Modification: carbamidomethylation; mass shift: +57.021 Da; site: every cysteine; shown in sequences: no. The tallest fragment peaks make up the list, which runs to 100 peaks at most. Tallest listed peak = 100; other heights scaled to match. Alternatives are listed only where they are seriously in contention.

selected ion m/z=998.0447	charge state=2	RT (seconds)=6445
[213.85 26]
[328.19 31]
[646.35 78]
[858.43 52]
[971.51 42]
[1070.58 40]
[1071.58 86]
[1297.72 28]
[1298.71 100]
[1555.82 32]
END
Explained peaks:
328.19  b3
646.35  y6
858.43  y8
971.51  y9
1070.58  y10
1297.72  y13
Peptide candidates:
- LVDLADAGGIVLPDGEVVSR - 0.90
Molecular formula: C87H147N23O30 | Mass error: +3.2 ppm | Matched intensity: 53% | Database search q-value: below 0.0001

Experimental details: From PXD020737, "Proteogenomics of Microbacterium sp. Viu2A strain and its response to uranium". The material is from Microbacterium sp. Experimental condition: strain: Viu2A. Protease for the digest: trypsin. Data were collected on Q Exactive HF.